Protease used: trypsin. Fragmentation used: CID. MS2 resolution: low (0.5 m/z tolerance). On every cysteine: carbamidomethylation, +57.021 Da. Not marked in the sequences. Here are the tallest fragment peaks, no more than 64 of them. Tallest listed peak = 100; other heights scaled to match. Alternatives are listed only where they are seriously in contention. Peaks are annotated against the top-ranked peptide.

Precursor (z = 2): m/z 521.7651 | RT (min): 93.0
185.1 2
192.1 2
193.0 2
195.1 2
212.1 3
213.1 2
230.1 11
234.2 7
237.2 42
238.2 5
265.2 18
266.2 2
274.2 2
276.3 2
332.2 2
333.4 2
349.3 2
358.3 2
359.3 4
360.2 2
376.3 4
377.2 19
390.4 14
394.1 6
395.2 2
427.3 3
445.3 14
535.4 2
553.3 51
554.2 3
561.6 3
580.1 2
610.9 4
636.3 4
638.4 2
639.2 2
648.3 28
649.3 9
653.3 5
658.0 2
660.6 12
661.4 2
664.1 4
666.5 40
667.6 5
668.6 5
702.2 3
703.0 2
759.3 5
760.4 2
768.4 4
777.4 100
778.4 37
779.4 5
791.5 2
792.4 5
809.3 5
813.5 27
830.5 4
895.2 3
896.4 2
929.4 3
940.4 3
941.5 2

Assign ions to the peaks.
m/z 234.2: y2 +SK
m/z 390.4: y4 +GV
m/z 553.3: y5 +Y
m/z 666.5: y6 +L
m/z 813.5: y7 +F
m/z 230.1: b2 +DN
m/z 377.2: b3 +F
m/z 653.3: b5 +LY
m/z 809.3: b7 +GV
m/z 648.3: y6-18
m/z 212.1: b2-18
m/z 359.3: b3-18
m/z 636.3: b5-17
m/z 791.5: b7-18
m/z 792.4: b7-17
m/z 554.2: y5 isotope
m/z 649.3: y6-18 isotope
m/z 667.6: y6 isotope

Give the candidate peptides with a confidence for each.
DNFLYGVSK
Match confidence: confident

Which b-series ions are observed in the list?
b2, b3, b5 and b7.

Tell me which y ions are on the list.
y2, y4, y5, y6 and y7.